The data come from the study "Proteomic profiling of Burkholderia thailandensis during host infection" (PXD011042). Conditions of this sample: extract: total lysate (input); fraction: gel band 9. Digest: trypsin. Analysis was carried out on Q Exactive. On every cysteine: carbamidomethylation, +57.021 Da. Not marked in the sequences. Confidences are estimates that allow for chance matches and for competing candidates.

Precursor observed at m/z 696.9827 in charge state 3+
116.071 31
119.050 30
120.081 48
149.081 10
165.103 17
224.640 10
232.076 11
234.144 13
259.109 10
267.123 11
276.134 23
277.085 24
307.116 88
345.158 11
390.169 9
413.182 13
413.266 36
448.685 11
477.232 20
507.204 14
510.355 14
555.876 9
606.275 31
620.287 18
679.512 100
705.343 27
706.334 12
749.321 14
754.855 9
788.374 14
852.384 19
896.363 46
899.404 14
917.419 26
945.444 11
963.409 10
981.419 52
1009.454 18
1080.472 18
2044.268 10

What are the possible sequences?
FQCAIEM(ox)LVEM(ox)VEDQSK
Assignment confidence: confident

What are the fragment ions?
imm(F) 120.081, internal CA 232.076, y2 234.144, b2-17 259.109, b2 276.134, internal EM(ox) 277.085, internal CAI 345.158, internal IEM(ox) 390.169, y4 477.232, b4 507.204, y5 606.275, b5 620.287, y6 705.343, b6 749.321, y7-64 788.374, y7 852.384, b7 896.363, y8-64 917.419, y8-18 963.409, y8 981.419, b8 1009.454, y9 1080.472